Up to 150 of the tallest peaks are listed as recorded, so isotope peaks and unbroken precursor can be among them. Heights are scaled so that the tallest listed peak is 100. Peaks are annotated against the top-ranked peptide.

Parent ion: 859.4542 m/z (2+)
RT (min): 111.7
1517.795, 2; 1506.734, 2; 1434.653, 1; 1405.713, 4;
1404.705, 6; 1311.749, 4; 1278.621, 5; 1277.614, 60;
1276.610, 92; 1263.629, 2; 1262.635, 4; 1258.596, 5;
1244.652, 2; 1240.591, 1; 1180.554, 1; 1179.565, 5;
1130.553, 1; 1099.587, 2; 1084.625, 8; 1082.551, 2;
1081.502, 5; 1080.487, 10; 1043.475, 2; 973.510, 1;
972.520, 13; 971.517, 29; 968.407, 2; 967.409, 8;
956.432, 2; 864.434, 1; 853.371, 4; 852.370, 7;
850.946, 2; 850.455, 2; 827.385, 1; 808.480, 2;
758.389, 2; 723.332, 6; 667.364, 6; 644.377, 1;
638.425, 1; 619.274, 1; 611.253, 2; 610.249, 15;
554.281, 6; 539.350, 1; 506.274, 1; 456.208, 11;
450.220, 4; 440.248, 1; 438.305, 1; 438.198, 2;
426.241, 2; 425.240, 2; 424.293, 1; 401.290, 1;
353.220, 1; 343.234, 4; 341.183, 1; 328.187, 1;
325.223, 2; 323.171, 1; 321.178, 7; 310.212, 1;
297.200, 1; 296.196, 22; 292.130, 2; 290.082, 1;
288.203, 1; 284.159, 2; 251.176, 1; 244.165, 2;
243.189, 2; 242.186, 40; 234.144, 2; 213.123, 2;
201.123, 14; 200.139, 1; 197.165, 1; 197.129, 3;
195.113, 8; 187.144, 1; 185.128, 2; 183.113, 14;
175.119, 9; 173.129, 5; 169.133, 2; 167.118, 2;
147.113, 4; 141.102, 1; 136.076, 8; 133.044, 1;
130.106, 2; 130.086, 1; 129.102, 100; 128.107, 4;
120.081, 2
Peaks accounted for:
- 147.113: y1
- 234.144: y2
- 321.178: y3
- 450.220: y4
- 610.249: y5
- 723.332: y6
- 852.370: y7
- 967.409: y8
- 1080.487: y9
- 1179.565: y10
- 1276.610: y11
- 1404.705: y12
- 1517.795: y13
- 201.123: b2
- 539.350: b5
- 638.425: b6
- 129.102: y1-H2O
- 130.086: y1-NH3
- 1258.596: y11-H2O
- 183.113: b2-H2O
- 296.196: b3-H2O
- 424.293: b4-H2O
- 173.129: a2
- 850.455: precursor-H2O 2+
- 850.946: precursor-NH3 2+
- 169.133: PV-CO internal
- 197.129: PV internal
- 242.186: LK internal
- 290.082: C(+57.02)E internal
- 310.212: PVL internal
- 325.223: KPV internal
- 328.187: VLD internal
- 343.234: TLK internal
- 425.240: PVLD internal
- 438.305: LKPV internal
- 554.281: PVLDE internal
- 667.364: PVLDEI internal
- 133.044: imm(C(cam))
- 130.106: y1-H2O M+1
- 243.189: LK internal M+1
- 297.200: b3-H2O M+1
- 611.253: y5 M+1
- 853.371: y7 M+1
- 968.407: y8 M+1
- 1277.614: y11 M+1
- 1278.621: y11 M+2
- 1405.713: y12 M+1
Match: VTLKPVLDEIC(+57.02)ESSK (high)
Monoisotopic mass: 1716.8968 Da; Matched intensity: 75%; From protein: Ras GTPase-activating protein 2 (Rasa2, P58069); Protein positions: 419-433; Species: Mus musculus; Observed mass: 1716.894 Da; Residues whose order the peaks leave open: V1-T2

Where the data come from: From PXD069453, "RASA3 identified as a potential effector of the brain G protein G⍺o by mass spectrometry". Source organism: Mus musculus. Sample details: material: whole brain lysate immunoprecipitate; treatment: anti-Gαo IP, GTPγS; dose: 100 µM nucleotide; extract: gel plug in-gel tryptic digest. The digestion used trypsin. Measurements were performed with Q Exactive Plus as the instrument.